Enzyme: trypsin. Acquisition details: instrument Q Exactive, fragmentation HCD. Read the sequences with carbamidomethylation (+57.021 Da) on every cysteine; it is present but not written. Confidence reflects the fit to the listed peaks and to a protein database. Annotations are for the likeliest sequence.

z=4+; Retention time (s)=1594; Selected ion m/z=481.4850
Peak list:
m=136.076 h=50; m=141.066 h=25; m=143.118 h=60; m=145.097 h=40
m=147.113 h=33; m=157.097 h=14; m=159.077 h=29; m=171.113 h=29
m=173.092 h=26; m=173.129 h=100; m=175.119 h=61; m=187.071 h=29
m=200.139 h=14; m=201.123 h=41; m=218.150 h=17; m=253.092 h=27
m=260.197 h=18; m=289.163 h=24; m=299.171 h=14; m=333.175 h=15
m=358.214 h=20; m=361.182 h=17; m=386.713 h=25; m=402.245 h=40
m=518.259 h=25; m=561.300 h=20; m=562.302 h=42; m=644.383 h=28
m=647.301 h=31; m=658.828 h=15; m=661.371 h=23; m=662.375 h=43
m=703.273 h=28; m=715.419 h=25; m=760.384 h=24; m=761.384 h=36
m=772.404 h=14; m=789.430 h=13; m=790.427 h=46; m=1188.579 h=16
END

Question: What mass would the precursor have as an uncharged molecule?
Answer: 1921.911 Da, found by subtracting 1.00728 from the m/z and multiplying the difference by 4.

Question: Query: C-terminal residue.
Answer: Arginine, symbol R.

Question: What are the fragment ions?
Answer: 175.12 y(1) +R, 289.16 y(2) +N, 402.25 y(3) +L, 644.38 y(5) +NK, 715.42 y(6) +A, 358.21 y(6)^2, 658.83 y(11)^2, 173.09 b(2) +AT, 145.10 a(2)

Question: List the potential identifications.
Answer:
  ATGEFTKDENDANKLNR (almost certain, 99%)

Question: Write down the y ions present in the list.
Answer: y1, y2, y3, y5, y6 and y11.